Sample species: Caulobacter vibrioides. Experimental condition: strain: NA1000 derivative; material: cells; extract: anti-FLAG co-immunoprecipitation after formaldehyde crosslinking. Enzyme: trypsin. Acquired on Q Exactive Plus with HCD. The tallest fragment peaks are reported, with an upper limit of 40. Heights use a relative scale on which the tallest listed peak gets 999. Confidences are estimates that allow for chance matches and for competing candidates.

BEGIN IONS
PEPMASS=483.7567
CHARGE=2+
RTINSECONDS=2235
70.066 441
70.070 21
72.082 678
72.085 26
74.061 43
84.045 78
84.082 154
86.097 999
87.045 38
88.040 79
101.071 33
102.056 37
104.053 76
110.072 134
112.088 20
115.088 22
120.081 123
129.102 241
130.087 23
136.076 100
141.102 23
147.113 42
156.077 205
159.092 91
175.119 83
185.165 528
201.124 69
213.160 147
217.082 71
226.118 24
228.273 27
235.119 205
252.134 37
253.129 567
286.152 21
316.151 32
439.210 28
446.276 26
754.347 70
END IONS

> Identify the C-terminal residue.
H = histidine.

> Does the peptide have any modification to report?
No, none to report.

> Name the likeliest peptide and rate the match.
VLSEVWPH
How sure: 90%

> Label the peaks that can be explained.
156.077 [y1], 253.129 [y2], 439.210 [y3], 754.347 [y6], 213.160 [b2], 235.119 [y2-H2O], 185.165 [a2], 201.124 [LS internal], 217.082 [SE internal], 316.151 [SEV internal], 70.066 [P immonium], 72.082 [V immonium], 84.045 [E-H2O immonium], 86.097 [L/I immonium], 102.056 [E immonium], 110.072 [H immonium], 159.092 [W immonium]